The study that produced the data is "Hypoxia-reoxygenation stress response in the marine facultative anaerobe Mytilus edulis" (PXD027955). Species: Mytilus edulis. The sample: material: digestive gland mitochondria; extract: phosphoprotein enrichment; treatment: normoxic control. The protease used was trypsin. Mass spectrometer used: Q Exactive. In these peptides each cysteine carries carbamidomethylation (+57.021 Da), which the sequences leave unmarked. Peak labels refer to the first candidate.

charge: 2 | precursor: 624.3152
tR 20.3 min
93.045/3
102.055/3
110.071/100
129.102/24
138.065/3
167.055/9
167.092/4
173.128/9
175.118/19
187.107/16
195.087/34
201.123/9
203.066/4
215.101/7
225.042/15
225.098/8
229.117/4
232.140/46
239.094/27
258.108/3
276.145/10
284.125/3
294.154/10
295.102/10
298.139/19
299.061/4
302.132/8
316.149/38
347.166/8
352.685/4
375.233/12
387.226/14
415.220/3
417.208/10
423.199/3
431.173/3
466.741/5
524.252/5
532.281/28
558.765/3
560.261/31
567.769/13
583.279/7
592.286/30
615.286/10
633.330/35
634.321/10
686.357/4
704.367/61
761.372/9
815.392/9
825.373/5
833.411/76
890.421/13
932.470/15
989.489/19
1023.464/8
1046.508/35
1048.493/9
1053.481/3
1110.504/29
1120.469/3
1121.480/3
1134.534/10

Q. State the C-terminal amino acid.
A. It is arginine (R).

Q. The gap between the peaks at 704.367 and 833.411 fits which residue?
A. A gap of 129.044 fits glutamate (E), residue mass 129.043.

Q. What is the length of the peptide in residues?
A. Residue count: 12.

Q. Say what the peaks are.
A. immonium E (102.06), a2 (173.13), y1 (175.12), int DV-CO (187.11), b2 (201.12), int SD (203.07), int DV (215.10), int VE (229.12), y2 (232.14), int SDV-H2O (284.13), b3-H2O (298.14), int SDV (302.13), b3 (316.15), y3 (347.17), y7++ (352.69), b4 (415.22), y8++ (417.21), int SDVE (431.17), y9++ (466.74), y10++ (524.25), y5 (532.28), y11-H2O++ (558.77), y11++ (567.77), y6 (633.33), y7-H2O (686.36), y7 (704.37), y8-H2O (815.39), y8 (833.41), y9 (932.47), y11 (1134.53)

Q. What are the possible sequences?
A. LSDVEATGKDGR (confidence 99%)

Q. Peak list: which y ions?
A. y1, y2, y3, y5, y6, y7, y8, y9, y10 and y11.

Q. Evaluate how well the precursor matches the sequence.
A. That is an error of +0.4 ppm, since the calculated m/z is 624.3149.

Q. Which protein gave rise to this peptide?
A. Dihydrolipoamide acetyltransferase component of pyruvate dehydrogenase complex (MEDL_43426, A0A8S3TA35), residues 193 to 204 (other genes whose proteins hold it: 1).